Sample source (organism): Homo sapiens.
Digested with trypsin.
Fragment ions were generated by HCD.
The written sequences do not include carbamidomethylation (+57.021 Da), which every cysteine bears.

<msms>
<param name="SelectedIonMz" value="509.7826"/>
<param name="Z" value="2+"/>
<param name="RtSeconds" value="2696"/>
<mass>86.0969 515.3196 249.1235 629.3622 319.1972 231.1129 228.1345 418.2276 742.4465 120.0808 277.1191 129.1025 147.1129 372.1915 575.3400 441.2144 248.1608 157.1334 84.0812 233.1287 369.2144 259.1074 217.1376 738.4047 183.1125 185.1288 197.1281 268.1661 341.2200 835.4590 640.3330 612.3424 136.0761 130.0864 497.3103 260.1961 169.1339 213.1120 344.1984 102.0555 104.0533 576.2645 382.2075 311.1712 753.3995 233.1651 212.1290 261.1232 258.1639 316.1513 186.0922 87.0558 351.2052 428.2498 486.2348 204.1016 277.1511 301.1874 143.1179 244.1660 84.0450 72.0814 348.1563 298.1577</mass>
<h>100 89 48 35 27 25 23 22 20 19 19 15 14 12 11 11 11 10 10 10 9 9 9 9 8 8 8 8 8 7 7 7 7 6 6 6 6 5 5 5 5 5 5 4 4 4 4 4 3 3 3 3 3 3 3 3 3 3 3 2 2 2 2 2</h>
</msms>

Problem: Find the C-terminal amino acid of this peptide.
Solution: Lysine, K.

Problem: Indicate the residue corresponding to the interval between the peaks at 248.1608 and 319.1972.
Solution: Difference 71.0364, in line with alanine (A) (residue mass 71.0371).

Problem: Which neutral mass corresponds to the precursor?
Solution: 1017.551 Da [(m/z − 1.00728) × 2].

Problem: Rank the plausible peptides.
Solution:
- EFLNPVATK: 99%

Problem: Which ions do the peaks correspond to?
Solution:
72.0814 → Imm-V
84.0450 → Imm-E-H2O
84.0812 → Imm-K-NH3
86.0969 → Imm-L/I
87.0558 → Imm-N
102.0555 → a1
120.0808 → Imm-F
129.1025 → y1-H2O
130.0864 → y1-NH3
147.1129 → y1
169.1339 → PV-CO internal
197.1281 → PV internal
228.1345 → LN internal
248.1608 → y2
249.1235 → a2
258.1639 → y5²⁺
259.1074 → b2-H2O
268.1661 → PVA internal
277.1191 → b2
301.1874 → y3-H2O
311.1712 → NPV internal
319.1972 → y3
369.2144 → PVAT internal
372.1915 → b3-H2O
382.2075 → NPVA internal
486.2348 → b4-H2O
497.3103 → y5-H2O
515.3196 → y5
629.3622 → y6
742.4465 → y7
753.3995 → b7-H2O

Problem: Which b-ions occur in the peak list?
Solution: b2.